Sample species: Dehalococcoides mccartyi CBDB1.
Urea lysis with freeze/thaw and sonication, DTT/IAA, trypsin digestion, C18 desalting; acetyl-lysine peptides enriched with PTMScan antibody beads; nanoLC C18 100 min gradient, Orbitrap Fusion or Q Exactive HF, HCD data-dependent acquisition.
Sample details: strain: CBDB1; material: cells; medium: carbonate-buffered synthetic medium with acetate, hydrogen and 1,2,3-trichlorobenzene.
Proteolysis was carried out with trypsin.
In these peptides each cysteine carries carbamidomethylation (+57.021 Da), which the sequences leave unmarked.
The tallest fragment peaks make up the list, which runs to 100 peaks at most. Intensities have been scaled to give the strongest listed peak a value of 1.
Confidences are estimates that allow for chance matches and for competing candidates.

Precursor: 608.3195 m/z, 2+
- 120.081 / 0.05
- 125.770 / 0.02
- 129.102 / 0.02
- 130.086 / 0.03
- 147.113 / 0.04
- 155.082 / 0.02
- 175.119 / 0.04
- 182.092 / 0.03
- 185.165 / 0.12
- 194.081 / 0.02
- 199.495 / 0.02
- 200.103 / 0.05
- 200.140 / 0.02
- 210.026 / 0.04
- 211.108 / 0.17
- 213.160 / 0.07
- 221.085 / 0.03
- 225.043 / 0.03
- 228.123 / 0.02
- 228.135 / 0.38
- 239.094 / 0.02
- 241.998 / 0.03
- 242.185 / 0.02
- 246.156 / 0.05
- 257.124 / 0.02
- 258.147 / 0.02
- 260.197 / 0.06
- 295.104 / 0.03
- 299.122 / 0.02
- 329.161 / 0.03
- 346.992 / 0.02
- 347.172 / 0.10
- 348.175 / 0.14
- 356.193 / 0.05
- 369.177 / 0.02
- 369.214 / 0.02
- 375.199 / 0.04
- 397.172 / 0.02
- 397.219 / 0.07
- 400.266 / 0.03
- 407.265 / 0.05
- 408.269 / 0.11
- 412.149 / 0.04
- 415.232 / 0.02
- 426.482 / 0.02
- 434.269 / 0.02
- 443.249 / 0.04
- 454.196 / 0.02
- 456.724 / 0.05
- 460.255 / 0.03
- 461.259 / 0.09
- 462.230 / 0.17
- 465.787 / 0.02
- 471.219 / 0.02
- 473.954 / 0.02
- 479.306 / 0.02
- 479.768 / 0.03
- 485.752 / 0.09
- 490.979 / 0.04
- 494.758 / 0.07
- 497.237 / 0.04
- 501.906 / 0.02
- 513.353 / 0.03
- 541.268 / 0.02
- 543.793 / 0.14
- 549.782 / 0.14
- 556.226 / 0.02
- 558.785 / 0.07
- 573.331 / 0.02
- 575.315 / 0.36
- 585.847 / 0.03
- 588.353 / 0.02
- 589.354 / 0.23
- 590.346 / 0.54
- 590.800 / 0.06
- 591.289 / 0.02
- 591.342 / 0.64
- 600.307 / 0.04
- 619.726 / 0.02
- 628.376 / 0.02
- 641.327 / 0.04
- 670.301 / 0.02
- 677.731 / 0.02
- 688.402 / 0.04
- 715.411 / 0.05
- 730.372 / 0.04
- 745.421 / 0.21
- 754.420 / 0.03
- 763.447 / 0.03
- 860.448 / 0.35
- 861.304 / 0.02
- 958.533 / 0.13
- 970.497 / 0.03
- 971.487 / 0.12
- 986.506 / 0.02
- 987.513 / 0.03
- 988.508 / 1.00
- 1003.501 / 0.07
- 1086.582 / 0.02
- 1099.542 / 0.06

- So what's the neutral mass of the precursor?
  Neutral mass: 1214.624 Da; formula: (m/z − 1.00728) × 2.

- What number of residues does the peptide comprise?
  11 residues in total.

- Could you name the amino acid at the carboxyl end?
  Arginine [R].

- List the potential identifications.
  VQQDGILSEAR - 99%

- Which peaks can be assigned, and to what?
  175.119 (y1) | 200.140 (a2) | 211.108 (b2-17) | 228.135 (b2) | 246.156 (y2) | 257.124 (int(QQ)) | 356.193 (b3) | 375.199 (y3) | 443.249 (int(ILSE)) | 454.196 (b4-17) | 462.230 (y4) | 471.219 (b4) | 485.752 (y9-18^2) | 494.758 (y9^2) | 549.782 (y10-18^2) | 558.785 (y10^2) | 575.315 (y5) | 641.327 (b6) | 688.402 (y6) | 745.421 (y7) | 860.448 (y8) | 971.487 (y9-17) | 988.508 (y9) | 1099.542 (y10-17)

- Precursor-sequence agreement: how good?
  By calculation the m/z is 608.3200, which means an error of -0.9 ppm.

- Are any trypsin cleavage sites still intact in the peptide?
  No missed cleavages.

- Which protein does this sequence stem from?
  Small ribosomal subunit protein bS21 (rpsU, Q3ZZ95), residues 23 to 33.

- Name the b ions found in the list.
  b2, b3, b4 and b6.